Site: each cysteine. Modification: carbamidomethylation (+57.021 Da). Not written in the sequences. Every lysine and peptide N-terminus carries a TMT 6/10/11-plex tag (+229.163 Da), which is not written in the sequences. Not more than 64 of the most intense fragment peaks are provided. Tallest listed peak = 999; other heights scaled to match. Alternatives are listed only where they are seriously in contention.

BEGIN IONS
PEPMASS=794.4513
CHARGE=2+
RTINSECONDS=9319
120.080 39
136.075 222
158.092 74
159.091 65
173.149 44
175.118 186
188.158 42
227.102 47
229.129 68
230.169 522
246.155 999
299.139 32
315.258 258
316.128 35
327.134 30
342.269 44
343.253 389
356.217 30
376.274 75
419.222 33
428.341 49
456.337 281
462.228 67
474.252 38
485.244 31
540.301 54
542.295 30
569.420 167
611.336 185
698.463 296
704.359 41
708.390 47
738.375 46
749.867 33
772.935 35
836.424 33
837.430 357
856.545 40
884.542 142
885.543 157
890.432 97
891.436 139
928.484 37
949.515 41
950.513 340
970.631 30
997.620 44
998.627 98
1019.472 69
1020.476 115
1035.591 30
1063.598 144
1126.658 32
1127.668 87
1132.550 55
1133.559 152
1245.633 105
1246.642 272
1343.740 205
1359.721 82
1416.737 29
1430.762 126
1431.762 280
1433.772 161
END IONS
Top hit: ILIEWLETDAR
How sure: 99%
Elemental formula: C70[13C]4H119N16[15N]O21
Share of listed intensity explained: 53%
Backbone bonds with an ion: 9 of 10
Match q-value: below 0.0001
From protein: AB hydrolase-1 domain-containing protein (EPHX2, A0ABI7ZL20)
Observed mass: 1586.888 Da
Peak identities:
- y1-NH3, 158.092
- immonium W, 159.091
- y1, 175.118
- y2-NH3, 229.129
- tag ion, 230.169
- y2, 246.155
- a1, 315.258
- EW internal, 316.128
- b1, 343.253
- LIE internal, 356.217
- a2, 428.341
- b2, 456.337
- y4, 462.228
- LIEW internal, 542.295
- b3, 569.420
- b4, 698.463
- y6, 704.359
- a5, 856.545
- b5, 884.542
- b5 isotope, 885.543
- y7, 890.432
- b6, 997.620
- y8, 1019.472
- b7, 1126.658
- y9, 1132.550
- y10, 1245.633

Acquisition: The sample was prepared from Felis catus. Sample conditions: material: kidney cortex. The proteins had been digested by trypsin. The data come from Orbitrap Fusion Lumos.